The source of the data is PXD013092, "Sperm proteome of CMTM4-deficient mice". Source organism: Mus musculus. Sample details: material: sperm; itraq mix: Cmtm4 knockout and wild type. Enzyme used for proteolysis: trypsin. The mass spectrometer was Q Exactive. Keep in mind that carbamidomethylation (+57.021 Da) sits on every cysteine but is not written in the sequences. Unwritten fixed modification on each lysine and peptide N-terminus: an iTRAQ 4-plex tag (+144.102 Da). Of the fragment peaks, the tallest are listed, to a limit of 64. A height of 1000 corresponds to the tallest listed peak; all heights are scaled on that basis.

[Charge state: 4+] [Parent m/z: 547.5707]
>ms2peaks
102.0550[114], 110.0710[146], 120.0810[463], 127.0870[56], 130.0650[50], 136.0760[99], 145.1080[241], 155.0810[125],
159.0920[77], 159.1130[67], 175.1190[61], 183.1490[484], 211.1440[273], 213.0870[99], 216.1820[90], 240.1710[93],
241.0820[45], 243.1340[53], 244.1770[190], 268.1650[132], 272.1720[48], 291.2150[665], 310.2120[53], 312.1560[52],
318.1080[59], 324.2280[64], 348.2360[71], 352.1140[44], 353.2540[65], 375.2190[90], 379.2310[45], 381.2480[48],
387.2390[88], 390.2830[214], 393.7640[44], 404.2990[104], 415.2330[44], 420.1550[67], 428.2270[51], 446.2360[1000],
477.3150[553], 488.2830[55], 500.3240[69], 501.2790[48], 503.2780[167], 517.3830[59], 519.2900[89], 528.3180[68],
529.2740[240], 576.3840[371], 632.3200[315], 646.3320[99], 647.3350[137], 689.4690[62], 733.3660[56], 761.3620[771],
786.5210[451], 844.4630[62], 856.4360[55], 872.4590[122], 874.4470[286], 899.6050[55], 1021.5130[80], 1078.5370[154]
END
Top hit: VMQEEIFGPILPIVSVK
Confidence: 99%
Chemical formula: C97[13C]6H171N21[15N]2O26S
Monoisotopic mass: 2186.2628 Da
Precursor mass error: -4.2 ppm
Intensity explained: 66%
Backbone bonds with an ion: 15 of 16
Residues whose order the peaks leave open: P9-I10
Identified fragments:
102.06 → imm. E
120.08 → imm. F
127.09 → int(GP-CO)
145.11 → whole tag
155.08 → int(GP)
183.15 → int(PI-CO)
211.14 → int(PI)
216.18 → a1+
243.13 → int(EI)
244.18 → b1+
268.17 → int(GPI)
291.22 → y1+
310.21 → int(PIV)
324.23 → int(PIL)
375.22 → b2+
381.25 → int(GPIL)
390.28 → y2+
393.76 → y6++
415.23 → int(IFGP)
477.32 → y3+
503.28 → b3+
576.38 → y4+
632.32 → b4+
689.47 → y5+
733.37 → a5+
761.36 → b5+
786.52 → y6+
856.44 → b6-H2O+
874.45 → b6+
899.61 → y7+
1021.51 → b7+
1078.54 → b8+